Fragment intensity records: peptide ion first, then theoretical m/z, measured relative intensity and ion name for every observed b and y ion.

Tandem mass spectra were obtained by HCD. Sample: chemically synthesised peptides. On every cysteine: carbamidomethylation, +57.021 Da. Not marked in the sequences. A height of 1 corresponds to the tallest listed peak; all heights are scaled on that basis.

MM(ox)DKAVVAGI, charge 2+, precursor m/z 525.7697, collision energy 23
919.4376  0.54 b9
862.4161  0.90 b8
791.3790  0.96 b7
772.4564  0.18 y8
692.3106  0.44 b6
593.2422  0.05 b5
460.2224  0.40 b9++
431.7117  0.27 b8++
396.1931  0.11 b7++
359.2289  0.16 y4
346.6589  0.05 b6++
279.0832  0.08 b2
260.1605  0.53 y3
189.1234  1.00 y2
132.1019  0.44 y1

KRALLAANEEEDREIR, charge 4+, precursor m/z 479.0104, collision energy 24
724.4828  0.04 b7
722.8550  0.04 y12++
670.8439  0.03 b12++
666.3129  0.64 y11++
653.4457  0.14 b6
630.7944  0.81 y10++
613.3304  0.07 b11++
595.6465  0.05 y15+++
595.2758  1.00 y9++
582.4086  0.12 b5
548.8091  0.03 b10++
542.6129  0.11 b14+++
538.2543  0.31 y8++
484.2878  0.06 b9++
482.2391  0.03 y12+++
473.7331  0.31 y7++
469.3245  0.10 b4
444.5444  0.11 y11+++
420.8654  0.15 y10+++
419.7665  0.04 b8++
409.2118  0.07 y6++
397.1863  0.08 y9+++
362.7451  0.20 b7++
356.2405  0.02 b3
344.6905  0.19 y5++
327.2265  0.27 b6++
291.7079  0.28 b5++
288.2030  0.13 y2
287.1770  0.06 y4++
235.1659  0.03 b4++
175.1190  0.04 y1

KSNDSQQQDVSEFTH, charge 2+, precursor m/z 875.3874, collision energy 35
1346.5819  0.02 b12
1305.5706  0.02 y11
1218.5386  0.01 y10
1217.5393  0.02 b11
1130.5072  0.04 b10
1090.4800  0.02 y9
1031.4388  0.10 b9
962.4214  0.03 y8
916.4119  0.04 b8
834.3629  0.06 y7
788.3533  0.07 b7
719.3359  0.07 y6
673.7946  0.01 b12++
660.2947  0.06 b6
620.2675  0.18 y5
609.7729  0.01 y10++
609.2733  0.01 b11++
565.7573  0.01 b10++
533.2354  0.06 y4
532.2361  0.03 b5
516.2231  0.05 b9++
458.7096  0.01 b8++
445.2041  0.12 b4
404.1928  0.16 y3
394.6803  0.01 b7++
330.1772  0.04 b3
257.1244  0.43 y2
216.1343  0.03 b2
156.0768  1.00 y1

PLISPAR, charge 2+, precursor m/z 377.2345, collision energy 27
656.4090  0.44 y6
543.3250  1.00 y5
430.2408  0.41 y4
411.2602  0.01 b4
343.2088  0.10 y3
328.7081  0.01 y6++
324.2282  0.03 b3
246.1561  0.01 y2
215.6241  0.01 y4++
211.1441  0.36 b2
175.1190  0.06 y1

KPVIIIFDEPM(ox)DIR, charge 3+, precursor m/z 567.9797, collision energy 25
1055.6135  0.29 b9
1038.4561  0.12 y8
926.5710  0.28 b8
891.3876  0.24 y7
811.5440  0.19 b7
776.3607  0.11 y6
664.4756  0.68 b6
647.3181  0.87 y5
576.2737  0.02 y9++
551.3915  0.38 b5
550.2654  0.10 y4
528.3104  0.05 b9++
519.7317  0.08 y8++
463.7891  0.08 b8++
438.3075  0.12 b4
406.2756  0.02 b7++
403.2299  0.06 y3
332.7415  0.01 b6++
325.2234  0.02 b3
324.1627  1.00 y5++
288.2030  0.06 y2
275.6363  0.01 y4++
226.1550  0.02 b2
175.1190  0.05 y1

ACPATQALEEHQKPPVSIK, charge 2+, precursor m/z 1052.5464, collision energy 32
1873.0178  0.06 y17
1704.9279  0.04 y15
1603.8802  0.05 y14
1475.8217  0.14 y13
1464.6899  0.15 b13
1404.7845  0.10 y12
1336.5950  0.10 b12
1291.7004  0.10 y11
1162.6578  0.09 y10
1033.6152  0.11 y9
942.4349  0.05 b9
937.0125  0.40 y17++
852.9676  0.08 y15++
768.4978  0.13 y7
700.3083  0.07 b7
640.4028  1.00 y6
629.2712  0.05 b6
543.3501  0.14 y5
347.2289  0.15 y3
329.1278  0.07 b3
232.0750  0.22 b2
147.1128  0.06 y1

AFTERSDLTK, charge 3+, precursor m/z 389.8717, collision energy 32
949.4949  0.03 y8
848.4472  0.04 y7
807.3632  0.04 b7
719.4046  0.02 y6
563.3035  0.02 y5
548.7853  0.22 y9++
475.2511  1.00 y8++
424.7273  0.10 y7++
404.1852  0.02 b7++
361.2445  0.21 y3
360.2060  0.07 y6++
248.1605  0.48 y2
219.1128  0.17 b2
147.1128  0.91 y1

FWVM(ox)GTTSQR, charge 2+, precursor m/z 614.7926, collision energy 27
1081.5095  0.02 y9
1054.4662  0.01 b9
895.4302  1.00 y8
839.3756  0.01 b7
796.3618  0.72 y7
738.3279  0.02 b6
649.3264  0.52 y6
637.2803  0.01 b5
592.3049  0.08 y5
580.2588  0.09 b4
541.2584  0.20 y9++
491.2572  0.10 y4
448.2187  0.34 y8++
433.2234  0.18 b3
398.6845  0.04 y7++
390.2096  0.06 y3
334.1550  0.92 b2
303.1775  0.02 y2
175.1190  0.04 y1

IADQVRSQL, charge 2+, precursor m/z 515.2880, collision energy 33
916.4847  0.86 y8
898.4741  0.06 b8
845.4476  1.00 y7
770.4155  0.02 b7
730.4206  0.32 y6
683.3835  0.03 b6
602.3621  0.22 y5
527.2824  0.01 b5
503.2936  0.18 y4
428.2140  0.02 b4
347.1925  0.02 y3
300.1554  0.06 b3
185.1284  0.28 b2
132.1019  0.05 y1

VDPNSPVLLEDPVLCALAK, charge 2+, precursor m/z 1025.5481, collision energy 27
1624.8978  0.08 y15
1537.8658  0.47 y14
1440.8131  0.06 y13
1341.7446  0.27 y12
1228.6606  0.35 y11
1179.5892  0.03 b11
1115.5765  0.37 y10
1064.5623  0.04 b10
986.5339  0.19 y9
976.0139  0.07 y18++
935.5197  0.10 b9
918.5004  1.00 y17++
871.5070  0.29 y8
822.4356  0.12 b8
812.9526  0.08 y15++
769.4365  0.20 y14++
709.3515  0.09 b7
675.3858  0.06 y6
610.2831  0.05 b6
562.3018  0.07 y5
513.2303  0.22 b5
426.1983  0.04 b4
402.2711  0.05 y4
331.2340  0.03 y3
312.1554  0.02 b3
218.1499  0.04 y2
147.1128  0.02 y1